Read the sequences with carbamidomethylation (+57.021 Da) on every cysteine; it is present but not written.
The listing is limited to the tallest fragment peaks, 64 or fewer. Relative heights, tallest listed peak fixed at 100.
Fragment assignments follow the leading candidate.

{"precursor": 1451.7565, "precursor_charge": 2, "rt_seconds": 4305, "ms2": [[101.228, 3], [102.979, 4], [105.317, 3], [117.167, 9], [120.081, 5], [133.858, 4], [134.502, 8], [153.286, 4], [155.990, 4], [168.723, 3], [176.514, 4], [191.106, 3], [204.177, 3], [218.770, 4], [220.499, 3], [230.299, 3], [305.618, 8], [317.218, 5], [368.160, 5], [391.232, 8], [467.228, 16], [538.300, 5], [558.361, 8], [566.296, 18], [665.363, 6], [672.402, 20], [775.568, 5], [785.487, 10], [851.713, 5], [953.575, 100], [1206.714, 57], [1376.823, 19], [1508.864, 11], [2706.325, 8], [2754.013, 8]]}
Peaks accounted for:
120.08: imm(F)
317.22: y2
368.16: internal-GYF
467.23: internal-VGYF
538.30: a5
558.36: y5
566.30: b5
665.36: b6
672.40: y6
785.49: y7
953.58: y9
1206.71: y12
1376.82: y14
Assignment: VVGYFVSGCDPTIMGIGPVPAINGALK[Acetyl]K, 0.80; else VVGYFVSGCDPTIMGIGPVPAINGALKK[Acetyl], 0.10
Same sequence; the site is what is uncertain.
Source protein: 3-ketoacyl-CoA thiolase, mitochondrial (Acaa2, Q8BWT1)
Residues: 279-306

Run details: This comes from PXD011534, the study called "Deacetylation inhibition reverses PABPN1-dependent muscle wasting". The sample under study is from Mus musculus. Experimental condition: genotype: PABPN1 knockdown (shRNA); extract: acetyl-lysine peptide enrichment. Digestion of the proteins employed trypsin. Mass spectrometer: Q Exactive.